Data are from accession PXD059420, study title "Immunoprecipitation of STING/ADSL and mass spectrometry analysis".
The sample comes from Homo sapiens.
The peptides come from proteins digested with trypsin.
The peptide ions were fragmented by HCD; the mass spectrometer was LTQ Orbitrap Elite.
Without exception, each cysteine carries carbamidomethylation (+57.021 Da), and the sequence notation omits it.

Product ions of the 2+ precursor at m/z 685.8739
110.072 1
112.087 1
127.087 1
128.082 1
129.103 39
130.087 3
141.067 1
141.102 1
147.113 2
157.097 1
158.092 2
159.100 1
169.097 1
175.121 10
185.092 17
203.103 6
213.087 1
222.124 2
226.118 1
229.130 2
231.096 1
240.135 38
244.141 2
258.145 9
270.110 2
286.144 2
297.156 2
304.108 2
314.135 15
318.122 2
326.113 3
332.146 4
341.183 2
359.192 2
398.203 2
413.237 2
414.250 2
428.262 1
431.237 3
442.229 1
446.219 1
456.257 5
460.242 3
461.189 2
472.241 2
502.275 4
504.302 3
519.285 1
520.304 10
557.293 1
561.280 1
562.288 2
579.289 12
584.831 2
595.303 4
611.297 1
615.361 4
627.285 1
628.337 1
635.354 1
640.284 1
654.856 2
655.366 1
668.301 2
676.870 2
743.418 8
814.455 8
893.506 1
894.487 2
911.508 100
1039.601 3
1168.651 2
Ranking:
1. TTEKPAGAIAGAQR [secure]
Molecular formula: C57H99N19O20
Monoisotopic mass: 1369.7314 Da
Precursor mass error: +1.4 ppm
Intensity explained: 71%
Backbone bonds with an ion: 10 of 13
Protein: Inhibitor of nuclear factor kappa-B kinase subunit epsilon (IKBKE, Q14164)
Taxon: Homo sapiens
Observed mass: 1369.733 Da
Peptide ends: one end was not made by the enzyme
Order not shown by the fragments: G7-A8, G11-Q13
Fragment assignments:
112.087,immonium R-NH3
141.102,internal-PA-CO
158.092,y1-NH3+
169.097,internal-PA
175.121,y1+
185.092,b2-H2O+
203.103,b2+
213.087,internal-TE-H2O
226.118,internal-PAG
231.096,internal-TE
240.135,internal-EK-H2O
258.145,internal-EK
297.156,internal-PAGA
314.135,b3-H2O+
332.146,b3+
341.183,internal-TEK-H2O
359.192,internal-TEK
431.237,y4+
442.229,b4-H2O+
456.257,y10++
460.242,b4+
502.275,y5+
520.304,y11++
557.293,b5+
584.831,y12++
615.361,y6+
628.337,b6+
635.354,y13++
676.870,p-H2O++
743.418,y8+
814.455,y9+
894.487,y10-NH3+
911.508,y10+
1039.601,y11+
1168.651,y12+